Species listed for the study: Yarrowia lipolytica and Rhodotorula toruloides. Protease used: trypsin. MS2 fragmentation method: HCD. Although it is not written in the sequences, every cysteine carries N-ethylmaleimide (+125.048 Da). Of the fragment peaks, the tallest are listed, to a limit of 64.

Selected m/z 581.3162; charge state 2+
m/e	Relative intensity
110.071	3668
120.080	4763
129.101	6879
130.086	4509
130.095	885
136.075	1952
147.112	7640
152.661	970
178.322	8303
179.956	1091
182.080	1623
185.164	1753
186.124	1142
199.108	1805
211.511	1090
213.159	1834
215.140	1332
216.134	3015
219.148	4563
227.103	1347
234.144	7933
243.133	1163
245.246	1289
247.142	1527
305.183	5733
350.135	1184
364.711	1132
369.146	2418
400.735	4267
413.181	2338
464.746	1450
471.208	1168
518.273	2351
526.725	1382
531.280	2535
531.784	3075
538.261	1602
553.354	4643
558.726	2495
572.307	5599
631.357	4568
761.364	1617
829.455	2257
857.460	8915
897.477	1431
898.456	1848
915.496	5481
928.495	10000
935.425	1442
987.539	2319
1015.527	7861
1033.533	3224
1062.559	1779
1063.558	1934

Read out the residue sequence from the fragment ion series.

The precursor, m/z 581.3162 with charge state 2+, has neutral mass 1160.618 Da.

y ions: C-terminus first, starting mass water plus a proton (19.018):
y1 147.112: +128.094 = K
y2 234.144: +87.032 = S
y3 305.183: +71.039 = A
y5 531.280: +226.097 = perhaps E + P (order unknown)
y ion 915.496: +384.216 = residues left unassigned
y ion 1062.559: +147.063 = F
Last y ion to whole peptide (MH+): 99.07 = V

Beginning at a proton (1.007), read the b ions from the N-terminus:
b2 247.142: +246.135 = perhaps F + V (order unknown)
b4 518.273: +271.131 = perhaps D + R (order unknown)
b5 631.357: +113.084 = L/I
b7 857.460: +226.103 = perhaps E + P (order unknown)
b8 928.495: +71.035 = A
b9 1015.527: +87.032 = S
Step from the final b ion to the whole peptide (MH+ - H2O): 128.09 = K

Putting the steps together: VF<gap 271.131>L<gap 226.103>ASK. This is not a full sequence. Leu and Ile weigh the same, so both are written L.

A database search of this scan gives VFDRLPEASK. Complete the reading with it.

The gap of 271.131 is DR, calculated 271.128.
The gap of 226.103 is PE, calculated 226.095.
The peptide's calculated mass is 1160.619 Da.

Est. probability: 99%
Labelled peaks: 928.50 (b8); 857.46 (b7); 234.14 (y2); 1015.53 (b9); 147.11 (y1); 129.10 (y1-H2O); 305.18 (y3); 572.31 (prec-H2O^2); 915.50 (y8); 120.08 (imm F); 631.36 (b5); 219.15 (a2); 130.09 (y1-NH3); 400.74 (y7^2); 531.78 (y9^2); 216.13 (y2-H2O); 531.28 (y5); 518.27 (b4); 829.46 (a7); 1063.56 (y9 M+1); 898.46 (y8-NH3); 199.11 (int(PE-CO)); 1062.56 (y9); 247.14 (b2); 464.75 (b8^2); 897.48 (y8-H2O); 227.10 (int(PE)); 364.71 (b6^2)